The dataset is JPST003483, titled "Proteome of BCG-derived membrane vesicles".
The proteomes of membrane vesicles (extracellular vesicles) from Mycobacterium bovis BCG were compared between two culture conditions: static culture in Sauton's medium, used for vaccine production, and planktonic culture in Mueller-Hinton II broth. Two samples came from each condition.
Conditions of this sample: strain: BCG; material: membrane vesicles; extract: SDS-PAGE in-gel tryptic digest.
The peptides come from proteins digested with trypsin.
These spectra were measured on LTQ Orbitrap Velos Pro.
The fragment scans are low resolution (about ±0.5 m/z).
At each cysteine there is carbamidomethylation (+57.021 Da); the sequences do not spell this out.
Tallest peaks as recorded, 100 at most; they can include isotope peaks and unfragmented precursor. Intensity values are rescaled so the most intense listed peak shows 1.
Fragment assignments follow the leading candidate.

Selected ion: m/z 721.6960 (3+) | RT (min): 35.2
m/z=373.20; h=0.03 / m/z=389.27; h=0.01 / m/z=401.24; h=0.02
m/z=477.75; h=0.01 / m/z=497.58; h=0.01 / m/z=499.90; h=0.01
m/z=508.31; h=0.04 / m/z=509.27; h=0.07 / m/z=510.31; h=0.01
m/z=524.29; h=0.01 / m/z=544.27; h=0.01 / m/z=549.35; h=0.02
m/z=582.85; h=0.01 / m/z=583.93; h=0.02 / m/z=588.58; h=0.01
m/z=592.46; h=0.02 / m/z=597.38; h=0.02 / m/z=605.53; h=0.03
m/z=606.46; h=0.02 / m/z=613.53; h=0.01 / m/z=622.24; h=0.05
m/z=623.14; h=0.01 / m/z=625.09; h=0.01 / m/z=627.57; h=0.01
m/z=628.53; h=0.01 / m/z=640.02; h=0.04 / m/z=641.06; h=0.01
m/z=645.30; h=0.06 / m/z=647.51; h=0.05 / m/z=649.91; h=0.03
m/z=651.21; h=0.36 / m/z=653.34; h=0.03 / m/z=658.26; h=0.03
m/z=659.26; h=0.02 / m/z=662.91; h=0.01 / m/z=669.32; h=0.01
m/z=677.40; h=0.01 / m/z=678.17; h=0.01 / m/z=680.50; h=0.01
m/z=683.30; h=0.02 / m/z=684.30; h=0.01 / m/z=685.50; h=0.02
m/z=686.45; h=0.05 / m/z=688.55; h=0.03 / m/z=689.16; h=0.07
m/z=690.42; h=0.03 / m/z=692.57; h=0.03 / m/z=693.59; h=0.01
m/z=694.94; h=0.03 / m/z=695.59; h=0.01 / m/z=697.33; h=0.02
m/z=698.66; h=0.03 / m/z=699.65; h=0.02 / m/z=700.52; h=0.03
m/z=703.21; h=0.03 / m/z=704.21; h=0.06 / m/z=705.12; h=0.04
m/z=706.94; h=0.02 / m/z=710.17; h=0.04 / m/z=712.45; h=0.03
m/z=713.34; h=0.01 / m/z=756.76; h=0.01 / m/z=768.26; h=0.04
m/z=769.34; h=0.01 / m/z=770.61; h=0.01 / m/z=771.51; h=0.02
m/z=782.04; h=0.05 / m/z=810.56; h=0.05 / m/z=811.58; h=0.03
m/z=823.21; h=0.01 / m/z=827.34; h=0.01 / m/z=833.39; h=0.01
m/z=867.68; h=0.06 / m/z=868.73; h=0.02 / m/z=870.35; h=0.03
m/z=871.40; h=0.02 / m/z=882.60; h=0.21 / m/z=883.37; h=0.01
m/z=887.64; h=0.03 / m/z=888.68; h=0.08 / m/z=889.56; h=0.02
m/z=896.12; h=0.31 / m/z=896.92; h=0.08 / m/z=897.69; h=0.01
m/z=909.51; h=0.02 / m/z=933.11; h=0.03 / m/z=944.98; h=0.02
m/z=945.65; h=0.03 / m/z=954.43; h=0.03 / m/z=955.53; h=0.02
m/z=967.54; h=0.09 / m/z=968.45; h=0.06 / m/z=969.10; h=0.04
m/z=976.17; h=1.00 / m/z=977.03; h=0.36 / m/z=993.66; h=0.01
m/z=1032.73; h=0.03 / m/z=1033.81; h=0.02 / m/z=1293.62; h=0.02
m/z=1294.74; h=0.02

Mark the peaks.
| m/z | ion |
|---|---|
| 373.20 | b3 |
| 605.53 | b11²⁺ |
| 647.51 | y10²⁺ |
| 651.21 | y16³⁺ |
| 653.34 | y5 |
| 697.33 | b7-NH3 |
| 768.26 | y6 |
| 769.34 | y6 13C |
| 782.04 | y12²⁺ |
| 810.56 | y13²⁺ |
| 867.68 | y14²⁺ |
| 870.35 | b8 |
| 871.40 | b8 13C |
| 896.12 | y15²⁺ |
| 954.43 | y7 |
| 955.53 | y7 13C |
| 967.54 | b9 |
| 968.45 | b9 13C |
| 976.17 | y16²⁺ |
| 1032.73 | y17²⁺ |

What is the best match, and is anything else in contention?
VICGNGLRPEIWDEFTTR
Conf.: 0.99

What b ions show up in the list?
b3, b8, b9 and b11.

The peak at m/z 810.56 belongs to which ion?
m/z 810.56 corresponds to y13²⁺, i.e. the last 13 residues (GLRPEIWDEFTTR), charge 2+.